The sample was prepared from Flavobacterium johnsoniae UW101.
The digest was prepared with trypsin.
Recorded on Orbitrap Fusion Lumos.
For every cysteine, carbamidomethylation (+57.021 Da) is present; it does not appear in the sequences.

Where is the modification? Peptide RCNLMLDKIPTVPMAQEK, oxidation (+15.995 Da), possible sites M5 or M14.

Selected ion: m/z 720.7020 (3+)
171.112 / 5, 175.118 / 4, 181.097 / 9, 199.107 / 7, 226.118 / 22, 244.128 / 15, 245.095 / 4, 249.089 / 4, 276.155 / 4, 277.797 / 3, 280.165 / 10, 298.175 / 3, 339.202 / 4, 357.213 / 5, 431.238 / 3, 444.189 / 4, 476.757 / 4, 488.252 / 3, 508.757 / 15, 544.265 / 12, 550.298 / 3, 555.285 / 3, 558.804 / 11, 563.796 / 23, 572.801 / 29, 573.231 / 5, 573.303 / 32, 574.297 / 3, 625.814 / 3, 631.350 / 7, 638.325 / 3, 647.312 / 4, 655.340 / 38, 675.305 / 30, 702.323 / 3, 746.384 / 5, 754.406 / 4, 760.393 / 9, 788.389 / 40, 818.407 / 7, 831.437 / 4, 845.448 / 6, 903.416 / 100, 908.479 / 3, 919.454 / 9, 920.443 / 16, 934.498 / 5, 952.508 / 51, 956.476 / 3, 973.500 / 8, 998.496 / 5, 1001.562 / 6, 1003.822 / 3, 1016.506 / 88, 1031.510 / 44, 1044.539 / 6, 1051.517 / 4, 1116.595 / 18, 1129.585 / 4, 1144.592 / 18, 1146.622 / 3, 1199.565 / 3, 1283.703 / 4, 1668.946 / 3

Evidence: b7+ at 903.416, y9+ at 1016.506 and b8+ at 1031.510. Fits M14. Does not fit M5. The peptide is RCNLMLDKIPTVPM(ox)AQEK, with the modification on M14.

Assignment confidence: confident
Explained peaks: 903.416 = b7+ | 1016.506 = y9+ | 952.508 = y9-CH4SO+ | 1031.510 = b8+ | 788.389 = b6+ | 655.340 = y6-CH4SO+ | 573.303 = b9++ isotope | 675.305 = b5+ | 572.801 = b9++ | 563.796 = b9-H2O++ | 1144.592 = b9+ | 1116.595 = a9+ | 244.128 = int. DK | 508.757 = y9++ | 544.265 = b4+ | 280.165 = int. PTV-H2O | 181.097 = int. PT-H2O | 760.393 = a6+ | 919.454 = y8+ | 818.407 = y7+ | 199.107 = int. PT | 998.496 = y9-H2O+ | 357.213 = int. LDK | 573.231 = int. PM(ox)AQE | 171.112 = int. PT-CO | 444.189 = int. PM(ox)AQ | 647.312 = a5+ | 754.406 = y7-CH4SO+ | 476.757 = y9-CH4SO++ | 245.095 = int. PM(ox) | 276.155 = y2+ | 1129.585 = y10+ | 488.252 = int. MLDK | 298.175 = int. PTV
Probable co-eluting peptide: M(ox)TFAQVDSIAQGR (2+), giving 175.118 = y1+ | 249.089 = b2+ | 431.238 = y4+ | 631.350 = y6+ | 845.448 = y8+ | 973.500 = y9+ | 1044.539 = y10+